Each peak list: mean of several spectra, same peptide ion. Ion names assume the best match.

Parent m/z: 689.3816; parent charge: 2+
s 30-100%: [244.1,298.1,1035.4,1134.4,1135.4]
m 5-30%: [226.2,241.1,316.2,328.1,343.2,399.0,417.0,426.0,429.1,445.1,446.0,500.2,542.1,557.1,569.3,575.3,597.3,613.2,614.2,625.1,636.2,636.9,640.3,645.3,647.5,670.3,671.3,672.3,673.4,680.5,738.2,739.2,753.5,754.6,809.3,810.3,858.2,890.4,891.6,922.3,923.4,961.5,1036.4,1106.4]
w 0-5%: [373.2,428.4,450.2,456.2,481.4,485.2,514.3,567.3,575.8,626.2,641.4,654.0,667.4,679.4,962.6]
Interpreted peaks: 244.1 is y2; 328.1 is b3-18; 343.2 is y3; 399.0 is b4-18; 417.0 is b4; 456.2 is y4; 481.4 is y9(2+); 567.3 is y11(2+); 569.3 is y5; 625.1 is b6; 626.2 is b6+i; 640.3 is y6; 641.4 is y6+i; 680.5 is precursor-18(2+); 738.2 is b7; 739.2 is b7+i; 753.5 is y7; 754.6 is y7+i; 809.3 is b8; 810.3 is b8+i; 890.4 is y8; 891.6 is y8+i; 922.3 is b9; 923.4 is b9+i; 961.5 is y9; 962.6 is y9+i; 1035.4 is b10; 1036.4 is b10+i; 1134.4 is b11; 1135.4 is b11+i
Likeliest peptide: C[Pyro-carbamidomethyl]TTAAHLALLVPK
Est. probability: 0.99
Theoretical neutral mass: 1376.7486 Da
Cleavages seen: 9 of 12
Species: Rattus norvegicus
Residues whose order the peaks leave open: C1-T2, T3-A4, P12-K13

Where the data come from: Sample organism: Rattus norvegicus. The experiment used CID for fragmentation. The fragment scans are low resolution (about ±0.5 m/z).